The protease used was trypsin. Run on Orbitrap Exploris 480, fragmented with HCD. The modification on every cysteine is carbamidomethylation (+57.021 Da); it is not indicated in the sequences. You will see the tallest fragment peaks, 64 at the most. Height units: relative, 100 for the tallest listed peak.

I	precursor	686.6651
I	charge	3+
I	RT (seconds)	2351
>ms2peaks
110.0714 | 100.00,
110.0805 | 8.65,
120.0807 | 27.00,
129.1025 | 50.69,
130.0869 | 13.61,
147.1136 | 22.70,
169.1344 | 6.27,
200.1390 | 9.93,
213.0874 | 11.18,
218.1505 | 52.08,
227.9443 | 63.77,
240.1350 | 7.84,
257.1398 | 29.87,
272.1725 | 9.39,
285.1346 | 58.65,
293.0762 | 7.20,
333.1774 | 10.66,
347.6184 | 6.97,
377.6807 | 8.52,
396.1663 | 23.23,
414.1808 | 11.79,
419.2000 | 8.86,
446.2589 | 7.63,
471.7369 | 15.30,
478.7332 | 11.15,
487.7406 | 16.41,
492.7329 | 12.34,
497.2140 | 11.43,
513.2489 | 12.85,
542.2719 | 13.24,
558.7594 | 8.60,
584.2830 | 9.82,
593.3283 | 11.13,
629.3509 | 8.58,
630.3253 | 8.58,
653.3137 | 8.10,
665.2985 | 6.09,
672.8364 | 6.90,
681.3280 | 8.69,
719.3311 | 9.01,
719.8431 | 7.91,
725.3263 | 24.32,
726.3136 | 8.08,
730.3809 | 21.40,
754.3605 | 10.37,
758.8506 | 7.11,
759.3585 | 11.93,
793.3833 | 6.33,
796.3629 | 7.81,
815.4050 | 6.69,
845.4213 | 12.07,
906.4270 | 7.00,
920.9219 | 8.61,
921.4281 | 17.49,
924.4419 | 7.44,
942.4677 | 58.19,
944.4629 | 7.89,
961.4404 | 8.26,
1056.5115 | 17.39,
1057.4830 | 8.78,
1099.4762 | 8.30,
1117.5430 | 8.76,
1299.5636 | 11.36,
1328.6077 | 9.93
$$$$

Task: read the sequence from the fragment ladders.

In neutral form, the 3+ precursor at m/z 686.6651 has a mass of 2056.973 Da.

y ladder as read from the C-terminus, with water plus a proton (19.018) as the base:
y1 147.1136: +128.0958 = K
y2 218.1505: +71.0369 = A
y3 333.1774: +115.0269 = D
y4 446.2589: +113.0815 = L/I
y5 593.3283: +147.0694 = F
y6 730.3809: +137.0526 = H
y7 845.4213: +115.0404 = D
y8 942.4677: +97.0464 = P
y9 1056.5115: +114.0438 = N
Mass difference, last y ion to MH+: 1001.47 = residues left unassigned

The b ladder begins at 1.007 (a proton) and is read from the N-terminus:
b2 285.1346: +284.1273 = a mass that would fit F + H
b3 414.1808: +129.0462 = E
b4 542.2719: +128.0911 = K
b6 754.3605: +212.0886 = a mass that would fit D + P
b? 1328.6077: +574.2472 = residues left unassigned

Across the two ladders, b 754.3605 to the complement of y 1056.5115: 248.12 = a mass that would fit F + T

The steps fix {284.1273}EK{212.0886}{248.12}NPDHFLDAK, where a mass stands for residues that they leave open. L = Leu or Ile.

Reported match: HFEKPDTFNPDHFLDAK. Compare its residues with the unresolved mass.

HF weighs 284.127, for the gap of 284.1273.
PD weighs 212.080, for the gap of 212.0886.
TF weighs 248.116, for the gap of 248.12.
Whole peptide: calculated 2056.964 Da, measured 2056.973.

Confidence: 99%
Peak identities:
110.07 → immonium H
120.08 → immonium F
129.10 → y1-H2O
130.09 → y1-NH3
147.11 → y1
200.14 → y2-H2O
213.09 → int PD
218.15 → y2
257.14 → a2
285.13 → b2
333.18 → y3
377.68 → b6++
396.17 → b3-H2O
414.18 → b3
419.20 → b7-H2O++
446.26 → y4
471.74 → y8++
492.73 → b8-H2O++
497.21 → int PDHF
513.25 → int DHFL
542.27 → b4
558.76 → b9++
593.33 → y5
725.33 → int PDHFLD
730.38 → y6
754.36 → b6
758.85 → y13++
759.36 → y13++ iso1
845.42 → y7
920.92 → b15++
921.43 → b15++ iso1
942.47 → y8
1056.51 → y9
1099.48 → b9-NH3
1328.61 → b11